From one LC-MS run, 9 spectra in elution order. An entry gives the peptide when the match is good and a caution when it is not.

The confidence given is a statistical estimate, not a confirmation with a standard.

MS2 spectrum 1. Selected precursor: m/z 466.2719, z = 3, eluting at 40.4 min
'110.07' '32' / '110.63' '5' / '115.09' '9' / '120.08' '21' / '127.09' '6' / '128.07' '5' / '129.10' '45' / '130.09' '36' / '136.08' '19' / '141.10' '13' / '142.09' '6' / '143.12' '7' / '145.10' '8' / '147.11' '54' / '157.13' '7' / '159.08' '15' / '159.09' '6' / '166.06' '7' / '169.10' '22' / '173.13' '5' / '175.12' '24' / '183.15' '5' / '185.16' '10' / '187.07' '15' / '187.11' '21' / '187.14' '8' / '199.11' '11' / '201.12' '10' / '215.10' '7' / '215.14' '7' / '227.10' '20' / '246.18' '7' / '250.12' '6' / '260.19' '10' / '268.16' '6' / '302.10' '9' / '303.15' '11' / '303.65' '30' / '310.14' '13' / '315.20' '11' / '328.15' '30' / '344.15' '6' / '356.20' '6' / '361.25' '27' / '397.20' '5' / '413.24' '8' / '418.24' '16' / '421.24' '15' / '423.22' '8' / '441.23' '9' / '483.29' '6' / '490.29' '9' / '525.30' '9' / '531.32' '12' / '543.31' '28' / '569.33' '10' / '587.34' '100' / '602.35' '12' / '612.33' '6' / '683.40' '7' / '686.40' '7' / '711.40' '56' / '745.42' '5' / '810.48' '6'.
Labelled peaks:
ion	m/z
y(1)	147.11
y(2)	260.19
y(3)	361.25
y(4)	490.29
y(5)	587.34
y(6)	686.40
b(2)	315.20
b(4)	543.31
b(6)	711.40
b(6)++	356.20
b(7)	810.48
y(1)-H2O	129.10
y(1)-NH3	130.09
y(5)-H2O	569.33
b(4)-H2O	525.30
a(6)	683.40
internal-VPA	268.16
internal-PET-H2O	310.14
internal-PET	328.15
internal-PETL	441.23
Shortlist: {"K[Carboxymethyl]KEVPAVPETLK": 0.70, "another sequence or form": 0.30}

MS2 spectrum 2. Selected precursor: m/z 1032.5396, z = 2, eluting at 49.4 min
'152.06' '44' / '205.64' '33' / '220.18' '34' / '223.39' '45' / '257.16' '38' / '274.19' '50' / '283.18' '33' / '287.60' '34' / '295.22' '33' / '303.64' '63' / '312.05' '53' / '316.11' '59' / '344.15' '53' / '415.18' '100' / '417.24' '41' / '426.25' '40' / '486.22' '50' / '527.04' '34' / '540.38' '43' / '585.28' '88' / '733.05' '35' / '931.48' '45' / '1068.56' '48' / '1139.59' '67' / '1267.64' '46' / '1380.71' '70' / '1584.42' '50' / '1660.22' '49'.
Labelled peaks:
ion	m/z
y(4)	417.24
y(8)	931.48
y(9)	1068.56
y(10)	1139.59
y(11)	1267.64
y(12)	1380.71
b(3)	344.15
b(4)	415.18
b(6)	585.28
y(2)-H2O	257.16
internal-DEA	316.11
Shortlist: {"VDEAVAVLQAHQAK[Carboxymethyl]EAAQK": 0.70, "another sequence or form": 0.30}

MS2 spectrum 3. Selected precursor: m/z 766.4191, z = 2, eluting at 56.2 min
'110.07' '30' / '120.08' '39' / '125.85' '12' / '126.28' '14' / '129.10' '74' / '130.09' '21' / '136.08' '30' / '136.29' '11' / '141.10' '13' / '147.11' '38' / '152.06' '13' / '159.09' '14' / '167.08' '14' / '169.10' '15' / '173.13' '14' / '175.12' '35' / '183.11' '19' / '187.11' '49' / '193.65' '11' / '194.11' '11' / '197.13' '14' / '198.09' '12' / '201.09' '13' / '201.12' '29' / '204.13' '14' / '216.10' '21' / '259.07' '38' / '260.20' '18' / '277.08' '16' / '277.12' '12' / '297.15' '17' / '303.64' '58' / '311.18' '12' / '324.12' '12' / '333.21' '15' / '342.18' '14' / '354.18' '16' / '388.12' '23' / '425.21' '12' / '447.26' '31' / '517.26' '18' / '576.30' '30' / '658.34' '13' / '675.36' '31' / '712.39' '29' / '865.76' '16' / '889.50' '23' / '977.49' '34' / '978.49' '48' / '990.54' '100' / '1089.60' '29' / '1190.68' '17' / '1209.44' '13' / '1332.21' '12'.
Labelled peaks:
ion	m/z
y(1)	147.11
y(2)	333.21
y(3)	447.26
y(4)	576.30
y(5)	675.36
y(7)	889.50
y(8)	990.54
y(9)	1089.60
b(4)	342.18
y(1)-H2O	129.10
y(1)-NH3	130.09
y(5)-NH3	658.34
b(5)-H2O	425.21
Shortlist: {"AGVNTVTTLVENK[Carboxymethyl]K": 0.75, "another sequence or form": 0.25}

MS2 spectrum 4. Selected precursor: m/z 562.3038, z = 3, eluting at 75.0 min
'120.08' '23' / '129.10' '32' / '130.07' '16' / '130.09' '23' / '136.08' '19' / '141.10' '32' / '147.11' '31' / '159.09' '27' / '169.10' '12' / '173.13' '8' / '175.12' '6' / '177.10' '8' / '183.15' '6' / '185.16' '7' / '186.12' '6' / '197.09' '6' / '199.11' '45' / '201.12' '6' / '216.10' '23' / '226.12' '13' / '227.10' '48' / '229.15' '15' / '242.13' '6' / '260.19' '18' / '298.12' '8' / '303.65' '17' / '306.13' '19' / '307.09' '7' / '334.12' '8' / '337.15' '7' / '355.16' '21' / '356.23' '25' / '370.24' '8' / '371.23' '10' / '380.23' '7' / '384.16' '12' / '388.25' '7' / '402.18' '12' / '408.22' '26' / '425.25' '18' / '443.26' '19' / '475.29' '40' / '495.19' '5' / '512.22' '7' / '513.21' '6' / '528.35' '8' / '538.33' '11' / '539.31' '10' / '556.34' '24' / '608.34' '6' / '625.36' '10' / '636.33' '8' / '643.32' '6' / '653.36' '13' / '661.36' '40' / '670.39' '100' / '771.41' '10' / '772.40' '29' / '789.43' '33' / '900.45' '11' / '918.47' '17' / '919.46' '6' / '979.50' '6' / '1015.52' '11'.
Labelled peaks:
ion	m/z
y(1)	147.11
y(2)	260.19
y(3)	388.25
y(4)	475.29
y(5)	661.36
y(6)	789.43
y(7)	918.47
y(8)	1015.52
b(1)	186.12
b(3)	356.23
b(4)	443.26
b(5)	556.34
b(6)	670.39
y(1)-H2O	129.10
y(1)-NH3	130.09
y(3)-H2O	370.24
y(3)-NH3	371.23
y(6)-H2O	771.41
y(6)-NH3	772.40
y(7)-H2O	900.45
b(2)-NH3	226.12
b(4)-H2O	425.25
b(5)-H2O	538.33
b(5)-NH3	539.31
b(6)-NH3	653.36
a(5)	528.35
internal-IS-CO	173.13
internal-PE-CO	199.11
internal-IS	201.12
internal-SQ	216.10
internal-PE	227.10
internal-PEQ-H2O	337.15
internal-PEQ	355.16
internal-QWS-H2O	384.16
internal-QWS	402.18
imm W	159.09
Shortlist: {"[Carbamidomethyl]-KGISLNPEQWSQLK": 0.40, "K[Carbamidomethyl]GISLNPEQWSQLK": 0.35, "another sequence or form": 0.25}
Positional isomers that this scan does not fully resolve.

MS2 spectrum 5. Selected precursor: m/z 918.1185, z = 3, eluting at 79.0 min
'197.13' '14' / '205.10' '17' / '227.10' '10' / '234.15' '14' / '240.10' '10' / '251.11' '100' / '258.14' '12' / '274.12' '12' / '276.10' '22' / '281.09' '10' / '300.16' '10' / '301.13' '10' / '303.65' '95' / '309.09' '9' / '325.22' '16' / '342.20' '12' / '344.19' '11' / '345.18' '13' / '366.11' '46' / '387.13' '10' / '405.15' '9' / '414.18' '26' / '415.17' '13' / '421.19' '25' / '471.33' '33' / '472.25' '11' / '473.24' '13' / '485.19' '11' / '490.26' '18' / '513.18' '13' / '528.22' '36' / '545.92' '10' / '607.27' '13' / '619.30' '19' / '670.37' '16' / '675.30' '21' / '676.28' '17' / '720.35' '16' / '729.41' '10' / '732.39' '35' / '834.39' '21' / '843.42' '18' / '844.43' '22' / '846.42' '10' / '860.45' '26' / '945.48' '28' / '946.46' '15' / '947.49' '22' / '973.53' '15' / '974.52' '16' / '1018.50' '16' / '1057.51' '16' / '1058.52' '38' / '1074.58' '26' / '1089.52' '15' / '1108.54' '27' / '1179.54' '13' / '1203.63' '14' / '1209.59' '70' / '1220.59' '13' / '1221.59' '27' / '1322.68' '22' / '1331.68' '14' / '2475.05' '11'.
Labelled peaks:
ion	m/z
y(2)	234.15
y(4)	490.26
y(5)	619.30
y(6)	732.39
y(7)	860.45
y(8)	973.53
y(9)	1074.58
y(11)	1331.68
b(5)	607.27
b(6)	720.35
b(7)	834.39
b(8)	947.49
y(3)-H2O	344.19
y(3)-NH3	345.18
y(4)-H2O	472.25
y(4)-NH3	473.24
y(7)-NH3	843.42
b(18)-H2O++	1058.52
internal-DAL	300.16
Shortlist: {"YAK[Carboxymethyl]DALNLAQM[Oxidation]QEQTLQLEQQSK": 0.70, "another sequence or form": 0.30}

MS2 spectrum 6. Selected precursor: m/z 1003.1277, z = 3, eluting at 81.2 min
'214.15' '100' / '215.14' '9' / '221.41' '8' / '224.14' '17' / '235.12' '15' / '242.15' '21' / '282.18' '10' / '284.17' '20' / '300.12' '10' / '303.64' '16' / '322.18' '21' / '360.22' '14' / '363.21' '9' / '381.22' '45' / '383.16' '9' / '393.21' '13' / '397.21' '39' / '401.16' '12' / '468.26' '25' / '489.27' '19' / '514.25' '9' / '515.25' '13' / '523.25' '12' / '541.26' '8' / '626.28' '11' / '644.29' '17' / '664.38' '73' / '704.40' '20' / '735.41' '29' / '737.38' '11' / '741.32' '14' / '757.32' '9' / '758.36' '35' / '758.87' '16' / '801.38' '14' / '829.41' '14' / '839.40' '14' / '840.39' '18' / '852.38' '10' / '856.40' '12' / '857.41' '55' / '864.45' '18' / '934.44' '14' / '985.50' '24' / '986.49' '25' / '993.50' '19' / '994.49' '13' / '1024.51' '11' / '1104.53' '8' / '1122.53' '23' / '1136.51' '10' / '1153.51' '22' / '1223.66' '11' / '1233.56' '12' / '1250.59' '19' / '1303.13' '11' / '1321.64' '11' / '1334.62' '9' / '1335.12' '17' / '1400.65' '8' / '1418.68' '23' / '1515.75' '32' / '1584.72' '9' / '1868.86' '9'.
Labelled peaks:
ion	m/z
y(6)	664.38
y(7)++	397.21
y(14)	1584.72
Shortlist: {"MAALSPTFATSTQDSTC[Carbamidomethyl]LQDSEFPVSSK isolated at M+1": 0.55, "another sequence or form": 0.45}

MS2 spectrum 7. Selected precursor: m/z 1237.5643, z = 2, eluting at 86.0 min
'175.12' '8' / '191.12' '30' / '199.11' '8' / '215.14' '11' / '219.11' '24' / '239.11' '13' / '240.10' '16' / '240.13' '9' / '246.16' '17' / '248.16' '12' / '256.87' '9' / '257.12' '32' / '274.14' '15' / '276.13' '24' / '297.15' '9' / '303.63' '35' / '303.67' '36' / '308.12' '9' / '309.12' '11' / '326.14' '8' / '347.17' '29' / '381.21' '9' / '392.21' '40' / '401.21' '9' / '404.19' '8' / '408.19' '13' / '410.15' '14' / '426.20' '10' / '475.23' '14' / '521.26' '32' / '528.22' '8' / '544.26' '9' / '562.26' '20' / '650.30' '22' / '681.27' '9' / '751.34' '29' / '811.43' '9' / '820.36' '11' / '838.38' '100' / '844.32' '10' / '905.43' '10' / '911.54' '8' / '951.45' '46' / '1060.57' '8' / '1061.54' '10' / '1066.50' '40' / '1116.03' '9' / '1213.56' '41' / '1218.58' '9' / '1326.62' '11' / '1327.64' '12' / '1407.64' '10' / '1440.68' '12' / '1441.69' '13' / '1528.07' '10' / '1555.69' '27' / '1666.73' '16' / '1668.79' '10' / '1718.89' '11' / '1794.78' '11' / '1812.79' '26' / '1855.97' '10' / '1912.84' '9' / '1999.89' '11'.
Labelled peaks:
ion	m/z
y(2)	248.16
y(4)	392.21
y(5)	521.26
y(6)	650.30
y(7)	751.34
y(8)	838.38
y(9)	951.45
y(10)	1066.50
y(11)	1213.56
y(12)	1326.62
y(13)	1440.68
y(14)	1555.69
y(16)	1812.79
b(2)	219.11
b(3)	347.17
b(4)	475.23
b(5)	562.26
b(12)	1407.64
y(8)-H2O	820.36
y(15)-NH3	1666.73
y(16)-H2O	1794.78
b(5)-H2O	544.26
a(2)	191.12
internal-QQ	257.12
internal-FQ	276.13
y(13) isotope	1441.69
Shortlist: {"AFQQSVEQDNLFDISTEEGSTK isolated at M+1": 0.85, "another sequence or form": 0.15}
Monoisotopic mass: 2472.1292 Da; Share of listed intensity explained: 61%; Cleavages seen: 17 of 21

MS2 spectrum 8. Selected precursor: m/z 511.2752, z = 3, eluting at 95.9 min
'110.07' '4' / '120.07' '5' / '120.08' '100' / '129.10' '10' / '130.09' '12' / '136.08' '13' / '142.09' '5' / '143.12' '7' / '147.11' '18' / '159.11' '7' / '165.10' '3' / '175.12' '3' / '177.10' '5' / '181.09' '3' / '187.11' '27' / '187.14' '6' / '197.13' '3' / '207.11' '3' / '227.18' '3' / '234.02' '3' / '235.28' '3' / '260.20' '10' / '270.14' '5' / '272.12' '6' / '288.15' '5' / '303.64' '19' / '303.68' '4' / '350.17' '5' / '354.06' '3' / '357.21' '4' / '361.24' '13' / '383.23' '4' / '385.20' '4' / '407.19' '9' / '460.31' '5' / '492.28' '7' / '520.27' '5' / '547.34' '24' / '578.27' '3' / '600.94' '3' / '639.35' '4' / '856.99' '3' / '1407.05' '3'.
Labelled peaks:
ion	m/z
y(1)	147.11
y(2)	260.20
y(3)	361.24
y(4)	460.31
y(5)	547.34
b(2)	350.17
b(3)	407.19
b(4)	520.27
y(1)-H2O	129.10
y(1)-NH3	130.09
a(4)	492.28
internal-SV-CO	159.11
internal-SV	187.11
internal-SVT-H2O	270.14
internal-SVT	288.15
internal-K[Carboxymethyl]GI	357.21
imm F	120.08
imm Y	136.08
Shortlist: {"YK[Carboxymethyl]GIFNGFSVTLK": 0.75, "another sequence or form": 0.25}

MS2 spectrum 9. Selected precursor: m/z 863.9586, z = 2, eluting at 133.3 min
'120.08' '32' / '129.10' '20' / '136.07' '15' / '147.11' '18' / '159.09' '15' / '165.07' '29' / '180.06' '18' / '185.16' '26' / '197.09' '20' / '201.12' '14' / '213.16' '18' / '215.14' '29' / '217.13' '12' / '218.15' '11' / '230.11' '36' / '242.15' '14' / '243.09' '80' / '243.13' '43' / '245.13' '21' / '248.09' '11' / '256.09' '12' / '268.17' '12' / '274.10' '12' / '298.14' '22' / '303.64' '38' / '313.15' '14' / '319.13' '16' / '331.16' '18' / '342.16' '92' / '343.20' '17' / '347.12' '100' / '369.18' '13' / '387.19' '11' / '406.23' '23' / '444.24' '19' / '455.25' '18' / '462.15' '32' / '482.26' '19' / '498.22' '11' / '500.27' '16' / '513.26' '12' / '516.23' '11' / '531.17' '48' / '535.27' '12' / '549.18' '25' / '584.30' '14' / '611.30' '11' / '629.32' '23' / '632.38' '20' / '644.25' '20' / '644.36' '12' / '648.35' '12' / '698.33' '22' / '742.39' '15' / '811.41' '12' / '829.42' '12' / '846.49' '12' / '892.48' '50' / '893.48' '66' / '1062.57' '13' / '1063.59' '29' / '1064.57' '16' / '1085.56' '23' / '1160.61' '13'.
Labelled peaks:
ion	m/z
y(1)	147.11
y(2)	218.15
y(4)	406.23
y(5)	535.27
y(6)	648.35
y(1)-H2O	129.10
y(2)-NH3	201.12
imm F	120.08
Shortlist: {"KAKELN[Deamidated]VM[Oxidation]FIETSAK isolated at M+1": 0.50, "another sequence or form": 0.50}

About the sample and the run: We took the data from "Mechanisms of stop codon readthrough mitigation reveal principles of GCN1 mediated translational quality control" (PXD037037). The study covers Caenorhabditis elegans and Homo sapiens. Cleaved with trypsin. Fragmentation: HCD; instrument: Q Exactive HF.